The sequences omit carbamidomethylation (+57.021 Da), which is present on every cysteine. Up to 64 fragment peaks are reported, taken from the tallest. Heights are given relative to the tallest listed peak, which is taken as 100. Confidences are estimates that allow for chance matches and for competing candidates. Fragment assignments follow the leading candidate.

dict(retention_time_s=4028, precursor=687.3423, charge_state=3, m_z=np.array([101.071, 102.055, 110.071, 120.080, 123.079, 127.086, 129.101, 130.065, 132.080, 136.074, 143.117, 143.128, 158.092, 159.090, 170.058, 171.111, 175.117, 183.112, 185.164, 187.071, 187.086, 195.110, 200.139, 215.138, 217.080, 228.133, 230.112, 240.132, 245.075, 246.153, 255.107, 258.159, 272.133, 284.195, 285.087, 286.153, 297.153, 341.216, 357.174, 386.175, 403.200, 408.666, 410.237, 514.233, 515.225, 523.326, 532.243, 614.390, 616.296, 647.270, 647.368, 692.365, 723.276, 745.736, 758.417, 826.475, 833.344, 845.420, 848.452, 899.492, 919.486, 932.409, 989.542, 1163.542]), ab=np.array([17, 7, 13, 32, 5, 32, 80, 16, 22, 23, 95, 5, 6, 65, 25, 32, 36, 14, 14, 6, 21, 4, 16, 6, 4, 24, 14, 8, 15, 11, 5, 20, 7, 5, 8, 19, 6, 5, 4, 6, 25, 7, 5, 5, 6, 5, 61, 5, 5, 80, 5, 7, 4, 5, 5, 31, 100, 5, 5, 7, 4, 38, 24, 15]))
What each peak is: y1 = 175.12, y3 = 403.20, y4 = 532.24, y5 = 647.27, y6 = 833.34, y7 = 932.41, b2 = 171.11, b3 = 284.20, b4 = 341.22, b9 = 899.49, y1-NH3 = 158.09, y2-NH3 = 272.13, y3-NH3 = 386.18, y4-H2O = 514.23, y6-NH3^2 = 408.67, a2 = 143.12, int. GE = 187.07, int. QV-CO = 200.14, int. DE-CO = 217.08, int. QV = 228.13, int. TQ = 230.11, int. DE = 245.08, int. VW-CO = 258.16, int. VW = 286.15, Q immonium = 101.07, E immonium = 102.06, W immonium = 159.09
Plausible peptides:
1. GILGEKLGMTQVWDENNR [99%]
Theoretical neutral mass: 2059.0157 Da
Error: -5.1 ppm
Intensity explained: 60%

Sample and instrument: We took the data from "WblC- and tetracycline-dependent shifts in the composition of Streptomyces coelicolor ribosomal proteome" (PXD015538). The analysed material came from Streptomyces coelicolor A3(2). Sample conditions: strain: A3(2); material: 70S ribosome fraction; genotype: wblC deletion mutant; treatment: tetracycline; dose: 0.25 µg/ml; time: 2 h. Protease for the digest: trypsin. MS/MS on Q Exactive, fragmentation by HCD.